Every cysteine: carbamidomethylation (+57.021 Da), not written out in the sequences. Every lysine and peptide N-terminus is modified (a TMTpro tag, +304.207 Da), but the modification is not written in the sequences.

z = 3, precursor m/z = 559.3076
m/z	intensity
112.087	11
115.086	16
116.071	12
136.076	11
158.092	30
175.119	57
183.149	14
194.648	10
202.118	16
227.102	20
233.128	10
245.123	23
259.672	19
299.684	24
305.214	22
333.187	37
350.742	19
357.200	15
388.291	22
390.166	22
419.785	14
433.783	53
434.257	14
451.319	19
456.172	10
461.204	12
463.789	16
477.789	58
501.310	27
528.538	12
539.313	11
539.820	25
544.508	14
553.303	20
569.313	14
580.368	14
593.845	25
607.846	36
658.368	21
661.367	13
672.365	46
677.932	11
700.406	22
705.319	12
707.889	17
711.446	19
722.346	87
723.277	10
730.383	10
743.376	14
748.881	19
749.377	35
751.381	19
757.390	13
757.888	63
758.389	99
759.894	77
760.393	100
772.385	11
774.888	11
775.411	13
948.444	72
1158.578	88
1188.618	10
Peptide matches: {"GRPLPEPYEASR": "firm"}
Formula: C68[13C]7H119N19[15N]2O22 | Calculated monoisotopic mass: 1674.9014 Da | Cleavages seen: 7 of 11 | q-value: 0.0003 | From protein: Lethal(2) giant larvae protein homolog 1 (LLGL1, Q15334) | Taxon: Homo sapiens | Neutral mass: 1674.901 Da | Order not fixed by the main ion series: G1-R2, P3-L4, P5-E6, P7-Y8
Fragment matches:
112.087	11	Imm-R-17
115.086	16	?
116.071	12	?
136.076	11	Imm-Y
158.092	30	y1-17
175.119	57	y1
183.149	14	?
194.648	10	?
202.118	16	?
227.102	20	?
233.128	10	?
245.123	23	y2-17
259.672	19	b2^2
299.684	24	b3-17^2
305.214	22	tag ion
333.187	37	y3
350.742	19	?
357.200	15	?
388.291	22	?
390.166	22	EPY internal
419.785	14	?
433.783	53	?
434.257	14	?
451.319	19	?
456.172	10	?
461.204	12	PYEA internal
463.789	16	?
477.789	58	b6^2
501.310	27	b2-17
528.538	12	?
539.313	11	?
539.820	25	?
544.508	14	?
553.303	20	precursor-18^3
569.313	14	?
580.368	14	?
593.845	25	?
607.846	36	b8^2
658.368	21	?
661.367	13	?
672.365	46	b9^2
677.932	11	?
700.406	22	?
705.319	12	y6-17
707.889	17	b10^2
711.446	19	b4-17
722.346	87	y6
723.277	10	?
730.383	10	?
743.376	14	?
748.881	19	?
749.377	35	?
751.381	19	?
757.390	13	?
757.888	63	?
758.389	99	?
759.894	77	?
760.393	100	?
772.385	11	?
774.888	11	?
775.411	13	?
948.444	72	y8
1158.578	88	y10
1188.618	10	?

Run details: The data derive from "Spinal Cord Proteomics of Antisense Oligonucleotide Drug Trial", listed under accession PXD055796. Sample organism: Homo sapiens. Conditions of this sample: run type: fraction series; material: spinal cord tissue; extract: high-pH reversed-phase peptide fraction; fraction: 62. Digestion enzyme: trypsin. How were the spectra acquired? On Orbitrap Astral, using HCD.